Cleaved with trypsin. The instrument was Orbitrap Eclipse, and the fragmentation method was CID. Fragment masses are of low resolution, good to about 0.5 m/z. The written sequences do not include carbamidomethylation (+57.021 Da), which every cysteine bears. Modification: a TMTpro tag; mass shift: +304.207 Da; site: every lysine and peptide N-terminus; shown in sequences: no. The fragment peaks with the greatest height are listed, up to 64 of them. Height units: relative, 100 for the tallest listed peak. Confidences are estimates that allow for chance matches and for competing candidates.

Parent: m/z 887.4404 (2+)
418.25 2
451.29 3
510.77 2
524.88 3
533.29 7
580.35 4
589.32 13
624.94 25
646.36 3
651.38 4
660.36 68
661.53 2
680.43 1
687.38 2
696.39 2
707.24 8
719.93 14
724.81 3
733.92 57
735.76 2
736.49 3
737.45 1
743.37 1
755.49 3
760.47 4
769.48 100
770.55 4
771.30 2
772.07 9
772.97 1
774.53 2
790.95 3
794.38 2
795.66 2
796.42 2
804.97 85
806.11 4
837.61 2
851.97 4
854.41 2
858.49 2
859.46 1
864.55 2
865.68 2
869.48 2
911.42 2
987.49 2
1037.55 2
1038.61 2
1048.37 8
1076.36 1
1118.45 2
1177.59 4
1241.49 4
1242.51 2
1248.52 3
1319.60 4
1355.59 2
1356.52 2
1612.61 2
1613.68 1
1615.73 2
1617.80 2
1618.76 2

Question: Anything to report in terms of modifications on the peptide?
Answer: None to report.

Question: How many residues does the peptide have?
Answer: 14 residues long.

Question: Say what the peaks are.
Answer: 1241.49 (y12); 1356.52 (y13 +D); 418.25 (b1 +I); 533.29 (b2 +D); 854.41 (b5 +YGT); 1048.37 (b7 +GH); 1177.59 (b8 +E); 589.32 (b8^2); 1248.52 (b9 +A); 624.94 (b9^2); 1319.60 (b10 +A); 660.36 (b10^2); 733.92 (b11^2 +F); 769.48 (b12^2 +A); 804.97 (b13^2 +A); 1242.51 (y12 M+1)

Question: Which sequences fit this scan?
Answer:
  IDYGTGHEAAFAAF (confidence 99%)

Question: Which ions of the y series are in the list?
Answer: y12 and y13.